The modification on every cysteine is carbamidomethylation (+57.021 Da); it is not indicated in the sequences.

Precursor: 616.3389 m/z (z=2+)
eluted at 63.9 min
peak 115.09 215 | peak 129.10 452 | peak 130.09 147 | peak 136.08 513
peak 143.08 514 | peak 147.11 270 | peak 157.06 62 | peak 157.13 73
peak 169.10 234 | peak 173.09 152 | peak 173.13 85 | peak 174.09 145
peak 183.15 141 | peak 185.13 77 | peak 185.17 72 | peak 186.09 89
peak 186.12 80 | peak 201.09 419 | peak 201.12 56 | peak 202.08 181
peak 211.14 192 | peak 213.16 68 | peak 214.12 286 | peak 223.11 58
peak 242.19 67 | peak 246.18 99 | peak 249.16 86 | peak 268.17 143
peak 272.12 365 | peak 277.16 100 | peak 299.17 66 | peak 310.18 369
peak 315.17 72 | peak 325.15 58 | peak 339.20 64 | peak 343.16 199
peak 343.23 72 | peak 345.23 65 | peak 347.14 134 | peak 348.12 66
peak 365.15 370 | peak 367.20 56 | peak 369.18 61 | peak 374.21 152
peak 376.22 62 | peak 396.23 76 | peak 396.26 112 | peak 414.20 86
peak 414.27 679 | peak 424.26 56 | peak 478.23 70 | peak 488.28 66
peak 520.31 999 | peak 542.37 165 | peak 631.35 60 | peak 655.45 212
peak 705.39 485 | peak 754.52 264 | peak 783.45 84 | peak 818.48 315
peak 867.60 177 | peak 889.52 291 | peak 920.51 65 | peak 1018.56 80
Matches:
1. AAAEALGQPLYK (near certain)
Modified residues: none
Calculated mass: 1230.6608 Da
Precursor error: +2.0 ppm
Matched intensity: 65%
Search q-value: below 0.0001
From protein: Enolase (eno, Q8RI55)
Residues: 121-132
Organism: Fusobacterium nucleatum
Order taken from the database: G7-Q8, P9-L10
Annotated peaks:
y4 520.31
b2 143.08
imm Y 136.08
y6 705.39
y1-H2O 129.10
int(AE) 201.09
y2 310.18
int(AAE) 272.12
y7 818.48
y8 889.52
b3 214.12
y1 147.11
a2 115.09
b4 343.16
int(PL) 211.14
int(PLY) 374.21
int(AE-CO) 173.09
y1-NH3 130.09
int(PL-CO) 183.15
int(LY) 277.16
int(GQ) 186.09
int(LY-CO) 249.16
b5 414.20
y9 1018.56
a3 186.12
int(AL) 185.13
int(LGQP) 396.23
int(AL-CO) 157.13
a4 315.17
int(LGQ) 299.17
int(QPL) 339.20
y5-NH3 631.35
b4-H2O 325.15
Further peaks fit a co-eluting peptide: NSYLVIKPAVK (2+, m/z 616.38): b2 202.08, y2 246.18, b3 365.15, y4 414.27, b4 478.23, y5 542.37, y6 655.45, y7 754.52, y8 867.60

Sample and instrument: Sample source (organism): Fusobacterium nucleatum subsp. nucleatum ATCC 23726. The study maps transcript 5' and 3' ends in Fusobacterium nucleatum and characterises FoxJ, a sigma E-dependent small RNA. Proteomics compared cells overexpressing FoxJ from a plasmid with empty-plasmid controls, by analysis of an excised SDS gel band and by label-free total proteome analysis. Sample details: strain: ATCC 23726; material: cells; genome: NZ_CP028109.1. The protease here was trypsin. The instrument was Orbitrap Fusion, and the fragmentation method was HCD.